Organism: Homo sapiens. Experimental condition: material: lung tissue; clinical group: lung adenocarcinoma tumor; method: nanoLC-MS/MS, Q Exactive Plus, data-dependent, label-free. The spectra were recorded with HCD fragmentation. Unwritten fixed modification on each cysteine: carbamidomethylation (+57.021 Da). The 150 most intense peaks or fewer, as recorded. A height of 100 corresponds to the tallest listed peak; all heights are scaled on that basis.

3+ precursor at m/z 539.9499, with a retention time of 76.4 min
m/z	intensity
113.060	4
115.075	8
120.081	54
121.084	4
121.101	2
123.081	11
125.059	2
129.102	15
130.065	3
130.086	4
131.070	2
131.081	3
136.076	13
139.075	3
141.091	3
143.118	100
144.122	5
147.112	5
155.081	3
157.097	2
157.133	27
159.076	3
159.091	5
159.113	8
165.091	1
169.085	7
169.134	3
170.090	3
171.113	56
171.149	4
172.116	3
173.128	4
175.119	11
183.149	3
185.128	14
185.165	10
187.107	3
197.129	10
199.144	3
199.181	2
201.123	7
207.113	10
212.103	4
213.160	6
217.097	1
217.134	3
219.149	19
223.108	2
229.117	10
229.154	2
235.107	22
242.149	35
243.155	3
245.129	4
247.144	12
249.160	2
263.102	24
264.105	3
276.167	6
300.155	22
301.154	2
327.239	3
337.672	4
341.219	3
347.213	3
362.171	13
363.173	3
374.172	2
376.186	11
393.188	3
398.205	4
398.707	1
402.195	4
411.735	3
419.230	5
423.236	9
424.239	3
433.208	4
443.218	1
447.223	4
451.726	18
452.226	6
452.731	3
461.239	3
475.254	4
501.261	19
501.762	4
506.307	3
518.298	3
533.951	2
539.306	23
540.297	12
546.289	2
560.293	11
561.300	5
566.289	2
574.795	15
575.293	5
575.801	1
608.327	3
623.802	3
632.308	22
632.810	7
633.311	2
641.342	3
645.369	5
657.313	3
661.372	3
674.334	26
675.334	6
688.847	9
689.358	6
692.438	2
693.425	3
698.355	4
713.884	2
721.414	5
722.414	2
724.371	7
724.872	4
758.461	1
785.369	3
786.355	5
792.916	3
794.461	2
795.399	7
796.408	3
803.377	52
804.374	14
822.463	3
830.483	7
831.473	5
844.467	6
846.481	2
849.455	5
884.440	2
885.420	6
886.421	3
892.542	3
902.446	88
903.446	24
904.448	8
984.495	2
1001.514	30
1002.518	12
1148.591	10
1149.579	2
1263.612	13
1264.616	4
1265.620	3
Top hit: GLALDFVVENHFTR
Confidence in the match: high, 99%
PTMs: none | Chemical formula: C74H112N20O21 | Precursor error: -2.0 ppm | Matched intensity: 74% | Protein match: Collagen alpha-3(VI) chain (COL6A3, P12111) | Protein positions: 323-336 | Neutral mass: 1616.828 Da | Order not fixed by the main ion series: G1-L2
Fragment ions:
120.081,F immonium
121.084,F immonium iso1
143.118,a2
144.122,a2 iso1
157.133,LA-28 internal
171.113,b2
171.149,VV-28 internal
172.116,b2 iso1
175.119,y1
185.128,LA internal
199.144,VV internal
201.123,LD-28 internal
219.149,FV-28 internal
229.117,LD internal
235.107,DF-28 internal
242.149,b3
243.155,b3 iso1
247.144,FV internal
263.102,DF internal
264.105,DF internal iso1
276.167,y2
300.155,ALD internal
337.672,y5(2+)
362.171,DFV internal
363.173,DFV internal iso1
376.186,LDF internal
393.188,y6-18(2+)
402.195,y6(2+)
423.236,y3
424.239,y3 iso1
443.218,y7-17(2+)
447.223,ALDF internal
451.726,y7(2+)
452.226,y7(2+) iso1
452.731,y7(2+) iso2
461.239,DFVV internal
475.254,LDFV internal
501.261,y8(2+)
501.762,y8(2+) iso1
533.951,parent-18(3+)
560.293,y4
561.300,y4 iso1
574.795,y9(2+)
575.293,y9(2+) iso1
632.308,y10(2+)
632.810,y10(2+) iso1
633.311,y10(2+) iso2
657.313,y5-17
674.334,y5
675.334,y5 iso1
688.847,y11(2+)
724.371,y12(2+)
724.872,y12(2+) iso1
785.369,y6-18
786.355,y6-17
803.377,y6
804.374,y6 iso1
884.440,y7-18
885.420,y7-17
886.421,y7-17 iso1
902.446,y7
903.446,y7 iso1
904.448,y7 iso2
984.495,y8-17
1001.514,y8
1002.518,y8 iso1
1148.591,y9
1263.612,y10
1264.616,y10 iso1
1265.620,y10 iso2